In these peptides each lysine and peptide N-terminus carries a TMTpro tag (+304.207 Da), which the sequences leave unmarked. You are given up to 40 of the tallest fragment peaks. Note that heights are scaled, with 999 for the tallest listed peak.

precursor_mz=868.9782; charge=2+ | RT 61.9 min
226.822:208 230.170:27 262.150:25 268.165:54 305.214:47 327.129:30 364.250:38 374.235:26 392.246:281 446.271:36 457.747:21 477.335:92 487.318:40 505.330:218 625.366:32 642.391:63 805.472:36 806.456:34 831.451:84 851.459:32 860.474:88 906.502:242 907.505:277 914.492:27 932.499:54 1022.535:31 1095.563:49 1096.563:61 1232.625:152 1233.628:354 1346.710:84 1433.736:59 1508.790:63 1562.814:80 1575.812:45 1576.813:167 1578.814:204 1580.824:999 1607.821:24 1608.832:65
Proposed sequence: SLPNDTYPVAISR
Confidence in the match: confident
Chemical formula: C71[13C]7H126N18[15N]2O24
Share of listed intensity explained: 42%
Cleavages seen: 7 of 12
From protein: Uncharacterized protein (Bd2744, Q6MJM8)
Protein's organism: Bdellovibrio bacteriovorus
Neutral mass: 1735.942 Da
Order not shown by the fragments: P3-D5, P8-V9, A10-I11, S12-R13
Matched peaks: 262.150 (y2) | 268.165 (PVA internal) | 305.214 (intact tag) | 327.129 (PND internal) | 364.250 (a1) | 392.246 (b1) | 446.271 (y4) | 477.335 (a2) | 487.318 (b2-H2O) | 505.330 (b2) | 625.366 (y6-NH3) | 642.391 (y6) | 831.451 (b5) | 906.502 (y8) | 907.505 (y8 iso1) | 914.492 (b6-H2O) | 932.499 (b6) | 1095.563 (b7) | 1096.563 (b7 iso1) | 1232.625 (y11)

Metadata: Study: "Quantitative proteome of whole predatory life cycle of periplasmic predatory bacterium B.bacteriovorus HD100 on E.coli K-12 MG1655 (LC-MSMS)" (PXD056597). The specimen is from Bdellovibrio bacteriovorus HD100. Sample conditions: strain: HD100 and K-12 MG1655; material: cell pellet; genotype: wild type; medium: Ca/HEPES buffer. Proteins were proteolysed with trypsin. Instrument used: Orbitrap Fusion Lumos.